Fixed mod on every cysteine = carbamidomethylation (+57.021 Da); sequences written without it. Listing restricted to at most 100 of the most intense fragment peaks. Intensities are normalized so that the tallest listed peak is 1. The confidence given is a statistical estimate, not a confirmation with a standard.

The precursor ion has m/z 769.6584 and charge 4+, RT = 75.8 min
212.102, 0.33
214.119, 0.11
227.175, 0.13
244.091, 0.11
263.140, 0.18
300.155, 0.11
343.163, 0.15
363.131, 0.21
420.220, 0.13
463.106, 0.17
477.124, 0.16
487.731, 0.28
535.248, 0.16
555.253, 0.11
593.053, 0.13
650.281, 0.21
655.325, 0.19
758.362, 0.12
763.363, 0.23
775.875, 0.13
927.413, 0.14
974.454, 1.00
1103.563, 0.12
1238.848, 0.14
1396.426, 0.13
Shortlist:
* ILTVYSDLDTVLNVVNEVIPNIDDASSR via the M+1 peak (prob. 50%)
Matched peaks: y4 (420.220); y5 (535.248); y6 (650.281); y7 (763.363); y9 (974.454); y9²⁺ (487.731); b2 (227.175); b10-H2O (1103.563); PN internal (212.102); NV internal (214.119); NE internal (244.091); VY internal (263.140); VNE internal (343.163)

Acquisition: Protein digestion was performed with trypsin. Measured on Q Exactive HF.